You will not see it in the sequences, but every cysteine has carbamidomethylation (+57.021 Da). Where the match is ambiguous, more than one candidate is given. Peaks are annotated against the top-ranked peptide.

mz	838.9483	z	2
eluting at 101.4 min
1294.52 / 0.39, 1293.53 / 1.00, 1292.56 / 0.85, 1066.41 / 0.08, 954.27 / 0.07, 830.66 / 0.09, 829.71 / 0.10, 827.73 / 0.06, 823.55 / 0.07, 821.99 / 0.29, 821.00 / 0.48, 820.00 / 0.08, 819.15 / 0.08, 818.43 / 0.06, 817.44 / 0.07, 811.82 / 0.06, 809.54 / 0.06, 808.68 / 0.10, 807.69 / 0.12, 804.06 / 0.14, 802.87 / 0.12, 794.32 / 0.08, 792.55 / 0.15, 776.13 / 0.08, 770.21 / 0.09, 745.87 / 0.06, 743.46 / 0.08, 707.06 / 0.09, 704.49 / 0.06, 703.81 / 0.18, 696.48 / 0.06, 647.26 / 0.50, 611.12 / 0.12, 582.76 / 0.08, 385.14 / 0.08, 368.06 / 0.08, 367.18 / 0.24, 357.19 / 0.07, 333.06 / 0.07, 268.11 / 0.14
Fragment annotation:
| m/z | ion |
|---|---|
| 333.06 | y3 +DAK |
| 1066.41 | y9 |
| 1292.56 | y11 +PE |
| 647.26 | y11^2+ |
| 385.14 | b4 |
| 794.32 | y14-18^2+ |
| 268.11 | b3-18 |
| 367.18 | b4-18 |
| 357.19 | a4 |
| 611.12 | y5 or b6 |
| 829.71 | precursor-18^2+ |
| 368.06 | b4-18 isotope |
Suggested sequence: ALTVPELTLQMFDAK (90%)
Precursor error: -2.1 ppm
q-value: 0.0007
Source protein: Tubulin beta chain (PIBRA_LOCUS461, A0A9P0WWP4)
Precursor neutral mass: 1675.882 Da
Order taken from the database: A1-V4, P5-E6, L7-F12, D13-K15

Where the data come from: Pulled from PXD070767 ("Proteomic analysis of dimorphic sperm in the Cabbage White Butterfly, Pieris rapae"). Sampled organism(s): Pieris rapae rapae. Sperm from ejaculatory duct separated by panning in PBS with protease inhibitor, pelleted; tryptic peptides on 50 cm PepMap C18, 240 min gradient, Orbitrap Fusion Lumos DDA positive mode, CID MS2; label-free quantification in Proteome Discoverer 2.4. Experimental condition: health: wild-caught adult male. The peptides result from digestion with trypsin. The fragmentation method was CID, and the measurements were made on Orbitrap Fusion Lumos. Fragment tolerance: 0.5 m/z.